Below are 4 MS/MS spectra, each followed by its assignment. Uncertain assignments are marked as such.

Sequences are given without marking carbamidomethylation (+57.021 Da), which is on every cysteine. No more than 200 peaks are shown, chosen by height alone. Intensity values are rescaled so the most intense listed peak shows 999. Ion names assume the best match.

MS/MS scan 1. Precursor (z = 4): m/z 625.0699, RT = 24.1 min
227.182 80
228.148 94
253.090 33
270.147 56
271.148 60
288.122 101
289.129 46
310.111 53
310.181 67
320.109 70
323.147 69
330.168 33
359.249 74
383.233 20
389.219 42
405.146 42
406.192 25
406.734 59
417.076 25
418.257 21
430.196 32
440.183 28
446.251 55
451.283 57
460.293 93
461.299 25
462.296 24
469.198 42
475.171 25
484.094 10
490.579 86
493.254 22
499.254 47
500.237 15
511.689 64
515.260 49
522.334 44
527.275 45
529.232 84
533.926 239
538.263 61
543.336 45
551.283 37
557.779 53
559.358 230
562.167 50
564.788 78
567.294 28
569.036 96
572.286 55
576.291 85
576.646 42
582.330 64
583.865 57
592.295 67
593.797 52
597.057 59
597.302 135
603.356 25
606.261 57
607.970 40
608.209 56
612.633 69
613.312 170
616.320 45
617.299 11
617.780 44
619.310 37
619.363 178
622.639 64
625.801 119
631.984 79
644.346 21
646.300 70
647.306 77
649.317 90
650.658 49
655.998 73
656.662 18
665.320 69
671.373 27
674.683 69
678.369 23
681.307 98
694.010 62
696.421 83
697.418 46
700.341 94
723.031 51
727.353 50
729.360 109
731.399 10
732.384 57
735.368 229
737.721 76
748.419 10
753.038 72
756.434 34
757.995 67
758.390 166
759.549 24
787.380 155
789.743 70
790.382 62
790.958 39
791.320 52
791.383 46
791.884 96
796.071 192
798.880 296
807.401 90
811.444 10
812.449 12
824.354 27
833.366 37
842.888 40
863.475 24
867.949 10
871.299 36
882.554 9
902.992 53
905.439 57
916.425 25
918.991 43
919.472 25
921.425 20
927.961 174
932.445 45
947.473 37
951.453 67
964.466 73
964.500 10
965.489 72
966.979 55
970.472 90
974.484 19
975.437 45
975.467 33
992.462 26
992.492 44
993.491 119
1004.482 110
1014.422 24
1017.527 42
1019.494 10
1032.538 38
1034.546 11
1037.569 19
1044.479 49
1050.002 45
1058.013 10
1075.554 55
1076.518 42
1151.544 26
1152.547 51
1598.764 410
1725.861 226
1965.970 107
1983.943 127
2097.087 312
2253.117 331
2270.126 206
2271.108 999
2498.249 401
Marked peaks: 2271.108 [y20], 1598.764 [y14], 2253.117 [y20-H2O], 559.358 [y5], 735.368 [y13++], 927.961 [y16++], 1983.943 [y17], 1965.970 [y17-H2O], 460.293 [y4], 490.579 [y13+++], 576.291 [y15+++], 696.421 [y6], 992.492 [y17++], 330.168 [int SIE], 461.299 [y4 13C], 383.233 [b4-H2O], 811.444 [y7], 1019.494 [b18++]
Peptide: IISSIEQKEESRGNDDHVTAIR (90%)
Modifications: none | Theoretical neutral mass: 2496.2568 Da | Bonds covered: 10 of 21 | Stretches of unproven order: S3-I5, E10-D15, T19-R22

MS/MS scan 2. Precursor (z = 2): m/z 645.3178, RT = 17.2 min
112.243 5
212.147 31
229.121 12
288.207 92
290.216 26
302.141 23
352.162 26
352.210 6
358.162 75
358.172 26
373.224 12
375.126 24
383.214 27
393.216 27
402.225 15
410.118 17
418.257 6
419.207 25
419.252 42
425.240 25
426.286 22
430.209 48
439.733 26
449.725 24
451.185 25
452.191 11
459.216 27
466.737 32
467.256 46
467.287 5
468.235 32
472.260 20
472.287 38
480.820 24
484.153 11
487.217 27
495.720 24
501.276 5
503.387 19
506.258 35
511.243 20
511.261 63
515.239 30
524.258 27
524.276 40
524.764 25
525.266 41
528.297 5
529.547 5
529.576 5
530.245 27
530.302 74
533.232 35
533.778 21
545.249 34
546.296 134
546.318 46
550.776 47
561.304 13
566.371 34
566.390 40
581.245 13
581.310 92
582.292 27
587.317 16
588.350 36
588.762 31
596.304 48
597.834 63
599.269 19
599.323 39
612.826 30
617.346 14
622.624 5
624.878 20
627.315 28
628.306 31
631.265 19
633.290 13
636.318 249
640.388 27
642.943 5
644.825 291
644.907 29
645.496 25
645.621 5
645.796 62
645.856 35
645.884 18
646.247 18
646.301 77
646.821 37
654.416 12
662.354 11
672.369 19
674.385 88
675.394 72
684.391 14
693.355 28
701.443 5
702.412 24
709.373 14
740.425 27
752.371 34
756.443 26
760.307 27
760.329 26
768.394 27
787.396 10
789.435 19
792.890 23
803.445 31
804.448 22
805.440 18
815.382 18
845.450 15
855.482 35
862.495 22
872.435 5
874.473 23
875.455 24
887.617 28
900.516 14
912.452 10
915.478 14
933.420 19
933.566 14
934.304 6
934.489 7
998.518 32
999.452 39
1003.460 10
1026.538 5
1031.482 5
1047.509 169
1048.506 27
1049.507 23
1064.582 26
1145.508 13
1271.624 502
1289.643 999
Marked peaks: 1289.643 [prec], 636.318 [prec-H2O++], 1047.509 [y8], 546.296 [y4], 288.207 [y2], 674.385 [y5], 358.162 [b3], 803.445 [y6], 1048.506 [y8 13C], 524.258 [y8++], 393.216 [y6-H2O++], 524.764 [y8++ 13C], 1049.507 [y8 13C2], 804.448 [y6 13C], 402.225 [y6++]
Peptide: ELDEEKEELR (60%)

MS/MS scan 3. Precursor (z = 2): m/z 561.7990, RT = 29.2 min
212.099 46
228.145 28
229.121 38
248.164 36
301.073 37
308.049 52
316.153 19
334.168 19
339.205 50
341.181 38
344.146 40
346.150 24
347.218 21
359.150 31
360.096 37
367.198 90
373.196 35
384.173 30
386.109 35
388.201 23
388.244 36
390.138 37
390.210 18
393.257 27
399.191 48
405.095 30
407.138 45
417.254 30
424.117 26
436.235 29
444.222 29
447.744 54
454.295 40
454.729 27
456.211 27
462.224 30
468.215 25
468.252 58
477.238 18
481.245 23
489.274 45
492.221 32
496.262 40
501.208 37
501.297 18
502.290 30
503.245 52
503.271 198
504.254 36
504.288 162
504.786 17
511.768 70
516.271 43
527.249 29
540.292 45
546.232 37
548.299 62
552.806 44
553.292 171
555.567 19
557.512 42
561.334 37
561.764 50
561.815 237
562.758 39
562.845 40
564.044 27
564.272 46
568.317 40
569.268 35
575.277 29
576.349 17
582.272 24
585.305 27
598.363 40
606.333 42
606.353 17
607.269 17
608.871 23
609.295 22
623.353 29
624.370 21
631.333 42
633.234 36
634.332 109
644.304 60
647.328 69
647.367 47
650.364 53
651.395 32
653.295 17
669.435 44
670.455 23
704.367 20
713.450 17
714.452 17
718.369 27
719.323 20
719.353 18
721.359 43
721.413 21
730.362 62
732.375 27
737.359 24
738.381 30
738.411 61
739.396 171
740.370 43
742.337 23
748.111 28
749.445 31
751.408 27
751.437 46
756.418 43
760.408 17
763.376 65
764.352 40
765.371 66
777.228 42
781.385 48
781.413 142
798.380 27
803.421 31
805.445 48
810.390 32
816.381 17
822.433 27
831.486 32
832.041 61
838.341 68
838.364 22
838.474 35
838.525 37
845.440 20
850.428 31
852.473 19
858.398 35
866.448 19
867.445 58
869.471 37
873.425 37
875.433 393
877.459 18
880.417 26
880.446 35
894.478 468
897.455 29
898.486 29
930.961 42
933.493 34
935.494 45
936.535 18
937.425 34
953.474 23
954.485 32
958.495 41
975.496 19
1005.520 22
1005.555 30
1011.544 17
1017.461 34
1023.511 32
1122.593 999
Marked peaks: 1122.593 [prec], 894.478 [y7], 875.433 [b7], 553.292 [prec-NH3++], 504.288 [y8++], 634.332 [y5], 763.376 [y6-H2O], 447.744 [y7++], 781.385 [y6], 489.274 [b4], 764.352 [y6-NH3], 229.121 [b2], 248.164 [y2], 858.398 [b7-NH3], 877.459 [y7-NH3], 760.408 [b6], 504.786 [y8++ 13C]
Peptide: DLLFRDDTK (45%)

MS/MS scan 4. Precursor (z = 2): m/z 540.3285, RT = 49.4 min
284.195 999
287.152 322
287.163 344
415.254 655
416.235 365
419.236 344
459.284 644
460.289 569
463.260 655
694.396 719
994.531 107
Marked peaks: -
Peptide: unknown

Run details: The specimen is from Arabidopsis thaliana. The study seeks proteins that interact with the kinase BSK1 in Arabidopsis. Sample details: material: seedlings; time: 10 days; extract: anti-GFP immunoprecipitation. Enzymatic digestion was performed using trypsin. Precursors were fragmented using CID; instrument: timsTOF Pro.